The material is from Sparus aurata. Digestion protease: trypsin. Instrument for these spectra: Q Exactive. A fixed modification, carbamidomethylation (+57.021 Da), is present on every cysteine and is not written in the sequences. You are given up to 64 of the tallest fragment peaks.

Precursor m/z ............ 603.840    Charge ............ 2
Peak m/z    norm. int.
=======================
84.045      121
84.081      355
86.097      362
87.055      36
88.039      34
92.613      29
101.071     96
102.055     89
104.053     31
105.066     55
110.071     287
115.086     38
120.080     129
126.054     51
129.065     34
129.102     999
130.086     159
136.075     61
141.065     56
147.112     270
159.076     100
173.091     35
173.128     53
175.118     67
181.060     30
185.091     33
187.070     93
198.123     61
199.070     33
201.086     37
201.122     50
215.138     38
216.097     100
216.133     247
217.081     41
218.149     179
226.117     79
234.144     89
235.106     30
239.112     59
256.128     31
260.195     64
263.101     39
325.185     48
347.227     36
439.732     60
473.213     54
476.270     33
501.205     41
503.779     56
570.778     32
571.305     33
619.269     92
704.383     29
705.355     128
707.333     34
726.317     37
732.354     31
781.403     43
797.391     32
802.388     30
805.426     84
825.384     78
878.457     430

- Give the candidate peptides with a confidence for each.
  LSKPASYAEIK
Posterior probability: 99%
Not ruled out: none found

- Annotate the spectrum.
  129.102 -> y1-H2O | 878.457 -> y8 | 86.097 -> imm. L/I | 84.081 -> imm. K-NH3 | 147.112 -> y1 | 130.086 -> y1-NH3 | 84.045 -> imm. E-H2O | 619.269 -> internal PASYAE | 102.055 -> imm. E | 260.195 -> y2 | 136.075 -> imm. Y | 439.732 -> y8^2+ | 503.779 -> y9^2+ | 173.128 -> a2 | 201.122 -> b2 | 781.403 -> y7 | 256.128 -> internal PAS

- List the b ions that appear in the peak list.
  b2.

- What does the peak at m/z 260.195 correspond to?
  The peak at m/z 260.195 comes from y2, that is, the last 2 residues (IK), charge 1+.